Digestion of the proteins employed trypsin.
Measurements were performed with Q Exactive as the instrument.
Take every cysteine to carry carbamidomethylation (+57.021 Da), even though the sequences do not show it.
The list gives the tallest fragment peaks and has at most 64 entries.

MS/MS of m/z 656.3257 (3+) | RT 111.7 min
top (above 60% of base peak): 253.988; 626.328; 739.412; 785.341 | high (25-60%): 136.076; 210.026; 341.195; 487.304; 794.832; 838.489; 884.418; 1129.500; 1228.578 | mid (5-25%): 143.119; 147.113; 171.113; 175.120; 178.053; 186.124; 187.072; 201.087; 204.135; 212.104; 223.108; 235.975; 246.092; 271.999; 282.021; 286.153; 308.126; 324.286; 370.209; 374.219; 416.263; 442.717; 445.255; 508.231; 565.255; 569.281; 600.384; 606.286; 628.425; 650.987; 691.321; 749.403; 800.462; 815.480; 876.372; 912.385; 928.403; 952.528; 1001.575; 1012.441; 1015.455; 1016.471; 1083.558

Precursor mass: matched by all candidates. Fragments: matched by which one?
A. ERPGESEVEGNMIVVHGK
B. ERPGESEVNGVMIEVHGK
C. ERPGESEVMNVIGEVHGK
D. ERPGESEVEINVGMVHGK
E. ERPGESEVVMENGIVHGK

It's C: ERPGESEVMNVIGEVHGK. Matching b and y ions: 8 for A, 8 for B, 18 for C, 8 for D and 8 for E.

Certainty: near certain
Fragment ions: 143.119 (int. IG-28), 147.113 (y(1)), 171.113 (int. IG), 186.124 (y(2)-18), 187.072 (int. GE), 204.135 (y(2)), 212.104 (b(4)-17^2), 246.092 (int. MN), 286.153 (b(2)), 341.195 (y(3)), 370.209 (y(7)^2), 442.717 (b(8)^2), 508.231 (b(9)^2), 565.255 (b(10)^2), 626.328 (y(6)), 691.321 (b(13)-17^2), 739.412 (y(7)), 785.341 (b(7)), 838.489 (y(8)), 884.418 (b(8)), 952.528 (y(9)), 1015.455 (b(9)), 1083.558 (y(10)), 1129.500 (b(10)), 1228.578 (b(11))